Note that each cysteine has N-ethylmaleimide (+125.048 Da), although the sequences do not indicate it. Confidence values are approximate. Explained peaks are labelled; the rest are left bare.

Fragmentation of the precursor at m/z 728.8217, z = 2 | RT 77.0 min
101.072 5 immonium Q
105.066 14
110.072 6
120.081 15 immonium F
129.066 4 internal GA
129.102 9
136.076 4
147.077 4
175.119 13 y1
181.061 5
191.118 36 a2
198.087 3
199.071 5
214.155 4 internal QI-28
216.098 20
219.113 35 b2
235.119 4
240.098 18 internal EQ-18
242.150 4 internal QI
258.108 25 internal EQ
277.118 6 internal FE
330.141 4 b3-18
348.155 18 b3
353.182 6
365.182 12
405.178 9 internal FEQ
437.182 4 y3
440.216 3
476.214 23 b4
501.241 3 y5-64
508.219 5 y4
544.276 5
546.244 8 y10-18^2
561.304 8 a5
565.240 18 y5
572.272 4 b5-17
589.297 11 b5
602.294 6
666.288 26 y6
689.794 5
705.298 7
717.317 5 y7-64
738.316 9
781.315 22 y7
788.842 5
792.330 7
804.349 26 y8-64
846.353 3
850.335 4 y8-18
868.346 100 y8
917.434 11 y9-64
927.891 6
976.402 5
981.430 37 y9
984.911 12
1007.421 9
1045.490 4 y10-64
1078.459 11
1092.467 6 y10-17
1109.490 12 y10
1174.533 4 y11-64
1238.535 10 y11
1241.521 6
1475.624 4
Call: AFEQISDTGAM(ox)DR (99%)
Mods: oxidation on M11
Elemental formula: C59H93N17O24S
Precursor mass error: -0.8 ppm
Intensity explained: 73%
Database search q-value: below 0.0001
Neutral mass: 1455.629 Da
Order not shown by the fragments: A1-F2, M11-D12

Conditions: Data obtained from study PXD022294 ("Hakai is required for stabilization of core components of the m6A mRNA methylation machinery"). Origin (species): Drosophila melanogaster. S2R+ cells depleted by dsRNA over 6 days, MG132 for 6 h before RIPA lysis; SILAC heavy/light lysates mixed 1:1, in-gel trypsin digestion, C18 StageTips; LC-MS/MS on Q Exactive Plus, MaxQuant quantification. Recorded for this sample: strain: S2R+; material: cells; genotype: control knockdown (lacZ dsRNA). The digestion used trypsin. Mass spectrometer: Q Exactive Plus. Fragmentation method: HCD.